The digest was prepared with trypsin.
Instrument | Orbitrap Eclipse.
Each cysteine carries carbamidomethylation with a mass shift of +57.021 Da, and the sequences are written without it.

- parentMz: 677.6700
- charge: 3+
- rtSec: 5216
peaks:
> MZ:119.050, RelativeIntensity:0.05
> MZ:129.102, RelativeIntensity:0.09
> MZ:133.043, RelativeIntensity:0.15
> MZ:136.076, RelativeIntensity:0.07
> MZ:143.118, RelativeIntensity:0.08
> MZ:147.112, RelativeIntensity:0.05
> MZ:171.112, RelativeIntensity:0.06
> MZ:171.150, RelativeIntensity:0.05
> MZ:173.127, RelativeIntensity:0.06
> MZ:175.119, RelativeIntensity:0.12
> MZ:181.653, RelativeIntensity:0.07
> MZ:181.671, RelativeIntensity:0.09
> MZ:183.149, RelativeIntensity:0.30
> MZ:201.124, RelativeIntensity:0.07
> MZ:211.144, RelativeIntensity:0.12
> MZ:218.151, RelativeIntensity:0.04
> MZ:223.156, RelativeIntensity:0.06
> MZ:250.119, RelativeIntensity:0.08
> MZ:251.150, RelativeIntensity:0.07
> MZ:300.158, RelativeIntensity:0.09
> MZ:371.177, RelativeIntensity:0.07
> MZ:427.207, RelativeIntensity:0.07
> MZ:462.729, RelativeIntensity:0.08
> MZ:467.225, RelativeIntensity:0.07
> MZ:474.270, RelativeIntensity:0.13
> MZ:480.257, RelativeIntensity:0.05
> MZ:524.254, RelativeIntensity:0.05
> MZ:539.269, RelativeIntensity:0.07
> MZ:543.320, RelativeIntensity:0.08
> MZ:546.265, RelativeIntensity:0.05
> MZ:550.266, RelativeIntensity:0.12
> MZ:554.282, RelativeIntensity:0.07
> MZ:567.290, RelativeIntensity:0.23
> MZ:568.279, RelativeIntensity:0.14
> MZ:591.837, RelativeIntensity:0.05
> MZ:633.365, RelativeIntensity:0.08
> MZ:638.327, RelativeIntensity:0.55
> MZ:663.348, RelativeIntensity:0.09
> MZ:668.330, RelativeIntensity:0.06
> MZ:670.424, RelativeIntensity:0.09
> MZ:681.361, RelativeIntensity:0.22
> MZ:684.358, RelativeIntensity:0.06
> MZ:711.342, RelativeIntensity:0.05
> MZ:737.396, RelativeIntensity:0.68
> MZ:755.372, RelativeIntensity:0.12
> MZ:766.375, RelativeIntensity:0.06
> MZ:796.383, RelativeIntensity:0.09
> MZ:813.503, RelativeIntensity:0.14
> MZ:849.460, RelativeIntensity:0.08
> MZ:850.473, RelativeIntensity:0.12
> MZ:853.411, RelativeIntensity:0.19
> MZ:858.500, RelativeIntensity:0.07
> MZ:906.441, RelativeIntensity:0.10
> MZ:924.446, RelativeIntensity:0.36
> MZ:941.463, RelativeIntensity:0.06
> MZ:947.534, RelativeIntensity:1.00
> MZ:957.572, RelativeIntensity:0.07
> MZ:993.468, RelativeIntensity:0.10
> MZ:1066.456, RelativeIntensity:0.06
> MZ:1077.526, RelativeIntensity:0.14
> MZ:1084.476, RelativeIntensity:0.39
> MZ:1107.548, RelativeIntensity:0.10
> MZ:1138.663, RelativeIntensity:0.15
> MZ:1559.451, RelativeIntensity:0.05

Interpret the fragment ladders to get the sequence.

Converting the precursor at m/z 677.6700 (3+) to neutral mass gives 2029.988 Da.

The y ions, taken from the C-terminus, build up from water plus a proton (19.018):
y1 175.119: +156.101 = R
y? 480.257: +305.138 = residues left unassigned
y? 567.290: +87.033 = S
y? 638.327: +71.037 = A
y? 737.396: +99.069 = V
y? 850.473: +113.077 = L/I
y? 947.534: +97.061 = P
y? 1107.548: +160.014 = C(+57.02)
Gap between the last y ion and the whole peptide (MH+): 923.45 = residues left unassigned

b ladder from the N-terminus, baseline proton = 1.007:
b2 251.150: +250.143 = maybe H + L/I; order not shown
b4 467.225: +216.075 = maybe D + T, or E + S; order not shown
b5 568.279: +101.054 = T
b6 681.361: +113.082 = L/I
b7 796.383: +115.022 = tentatively D
b8 853.411: +57.028 = G
b9 924.446: +71.035 = A
b10 1084.476: +160.030 = C(+57.02)

The steps fix {250.143}{216.075}TL{115.022}GACPLVAS{305.138}R, where a mass stands for residues that they leave open. Each L may be isoleucine.

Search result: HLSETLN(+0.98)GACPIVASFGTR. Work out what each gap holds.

The gap of 250.143 is HL, calculated 250.143.
The gap of 216.075 is SE, calculated 216.075.
The gap of 115.022 is N(+0.98), calculated 115.027.
The gap of 305.138 is FGT, calculated 305.138.
Whole peptide: calculated 2029.989 Da, measured 2029.988.

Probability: 99%
Identified fragments: 133.043 -> imm. C(cam), 143.118 -> internal-VA-CO, 171.112 -> internal-VA, 173.127 -> internal-LS-CO, 175.119 -> y1, 183.149 -> internal-PI-CO, 201.124 -> internal-LS, 211.144 -> internal-PI, 223.156 -> a2, 251.150 -> b2, 371.177 -> internal-CPI, 427.207 -> b8^2, 462.729 -> b9^2, 467.225 -> b4, 474.270 -> y9^2, 480.257 -> y4, 550.266 -> b5-H2O, 554.282 -> y10^2, 567.290 -> y5, 568.279 -> b5, 638.327 -> y6, 663.348 -> b6-H2O, 681.361 -> b6, 737.396 -> y7, 796.383 -> b7, 850.473 -> y8, 853.411 -> b8, 906.441 -> b9-H2O, 924.446 -> b9, 947.534 -> y9, 1066.456 -> b10-H2O, 1084.476 -> b10, 1107.548 -> y10